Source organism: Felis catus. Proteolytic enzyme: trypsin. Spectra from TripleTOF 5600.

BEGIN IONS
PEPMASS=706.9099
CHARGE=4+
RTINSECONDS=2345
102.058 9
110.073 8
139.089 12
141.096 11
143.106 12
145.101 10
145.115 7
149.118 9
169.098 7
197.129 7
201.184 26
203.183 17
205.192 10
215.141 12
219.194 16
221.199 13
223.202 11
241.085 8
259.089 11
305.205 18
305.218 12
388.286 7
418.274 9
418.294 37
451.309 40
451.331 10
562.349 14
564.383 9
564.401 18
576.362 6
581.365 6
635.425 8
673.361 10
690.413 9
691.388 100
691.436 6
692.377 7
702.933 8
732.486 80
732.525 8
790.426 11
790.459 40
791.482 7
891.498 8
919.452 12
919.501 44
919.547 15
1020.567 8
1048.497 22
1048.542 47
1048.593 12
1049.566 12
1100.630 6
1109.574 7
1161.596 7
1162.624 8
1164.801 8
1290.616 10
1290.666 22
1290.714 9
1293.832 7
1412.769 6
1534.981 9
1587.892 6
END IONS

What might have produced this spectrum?
(+304.21)-LTGDVEELEIQEK(+304.21)PALK(+304.21), 99%

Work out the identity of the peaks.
{"y2": 564.40, "y4": 732.49, "y5": 1164.80, "y6": 1293.83, "y8": 1534.98, "b1": 418.29, "b3": 576.36, "b4": 691.39, "b5": 790.46, "b6": 919.50, "b7": 1048.54, "b9": 1290.67, "y7-NH3++": 702.93, "int(PA)": 169.10, "int(EE)": 259.09, "int(EK(+304.21))": 562.35}